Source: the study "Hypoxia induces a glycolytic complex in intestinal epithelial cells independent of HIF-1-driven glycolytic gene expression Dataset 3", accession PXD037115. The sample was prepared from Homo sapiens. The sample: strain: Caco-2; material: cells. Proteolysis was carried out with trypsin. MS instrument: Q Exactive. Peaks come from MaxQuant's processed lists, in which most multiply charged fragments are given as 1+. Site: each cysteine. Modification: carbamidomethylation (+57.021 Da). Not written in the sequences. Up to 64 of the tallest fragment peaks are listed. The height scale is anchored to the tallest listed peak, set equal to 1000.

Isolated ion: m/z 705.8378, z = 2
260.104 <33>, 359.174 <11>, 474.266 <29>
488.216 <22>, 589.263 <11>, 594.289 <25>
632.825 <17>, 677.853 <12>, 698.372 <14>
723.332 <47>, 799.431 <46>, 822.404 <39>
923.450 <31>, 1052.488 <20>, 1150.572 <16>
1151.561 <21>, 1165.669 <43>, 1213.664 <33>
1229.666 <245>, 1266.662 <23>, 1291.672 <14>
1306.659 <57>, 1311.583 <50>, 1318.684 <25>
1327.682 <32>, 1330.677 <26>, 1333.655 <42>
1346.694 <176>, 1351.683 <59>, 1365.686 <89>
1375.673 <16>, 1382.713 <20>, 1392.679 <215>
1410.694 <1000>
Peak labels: {"1311.583": "y12+", "723.332": "y7+", "822.404": "y8+", "260.104": "b2+", "923.450": "y9+", "594.289": "y6+", "488.216": "b4+", "1151.561": "y11+", "1052.488": "y10+", "589.263": "b5+", "359.174": "b3+"}
Best hit: VCVETVESGAMTK
Match probability: 90%
Mass error: +5.7 ppm
Cleavages seen: 7 of 12
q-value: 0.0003
From protein: Isocitrate dehydrogenase [NADP], mitochondrial (IDH2, P48735)
Position in protein: 401-413
Taxon: Homo sapiens
Measured neutral mass: 1409.661 Da